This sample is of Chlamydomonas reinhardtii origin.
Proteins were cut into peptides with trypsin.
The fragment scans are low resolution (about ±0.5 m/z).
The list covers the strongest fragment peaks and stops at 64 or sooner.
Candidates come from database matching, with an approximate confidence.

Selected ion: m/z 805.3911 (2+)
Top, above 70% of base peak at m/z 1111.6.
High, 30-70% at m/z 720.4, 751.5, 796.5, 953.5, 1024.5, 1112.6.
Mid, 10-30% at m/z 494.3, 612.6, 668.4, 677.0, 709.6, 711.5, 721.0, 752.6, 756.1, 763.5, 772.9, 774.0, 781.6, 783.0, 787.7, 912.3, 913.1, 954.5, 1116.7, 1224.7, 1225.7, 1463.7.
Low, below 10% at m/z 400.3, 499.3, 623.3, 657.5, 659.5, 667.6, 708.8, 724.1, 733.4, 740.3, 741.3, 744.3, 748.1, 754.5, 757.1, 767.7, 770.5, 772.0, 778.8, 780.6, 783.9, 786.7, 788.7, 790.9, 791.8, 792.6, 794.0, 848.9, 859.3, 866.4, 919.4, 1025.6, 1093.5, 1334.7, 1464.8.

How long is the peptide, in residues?
15 residues in total.

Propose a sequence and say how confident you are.
#1 VASQLSASDKESMEK: 99%

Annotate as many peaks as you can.
494.3 y4, 623.3 y5, 751.5 y6, 866.4 y7, 953.5 y8, 1024.5 y9, 1111.6 y10, 1224.7 y11, 677.0 y12(2+), 720.4 y13(2+), 756.1 y14(2+), 499.3 b5, 657.5 b7, 744.3 b8, 1116.7 b11, 1334.7 b13, 1463.7 b14, 733.4 y6-H2O, 1093.5 y10-H2O, 711.5 y13-H2O(2+), 796.5 p-H2O(2+), 752.6 y6 13C, 954.5 y8 13C, 1025.6 y9 13C, 1112.6 y10 13C, 1225.7 y11 13C, 1464.8 b14 13C

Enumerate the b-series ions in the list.
b5, b7, b8, b11, b13 and b14.

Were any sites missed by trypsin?
The peptide has 1, after K10.

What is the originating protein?
Heat shock 70 kDa protein (HSP70, P25840), residues 563 to 577 (other genes whose proteins hold it: 1).

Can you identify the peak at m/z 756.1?
At m/z 756.1 the ion is y14(2+), which denotes the last 14 residues (ASQLSASDKESMEK), charge 2+.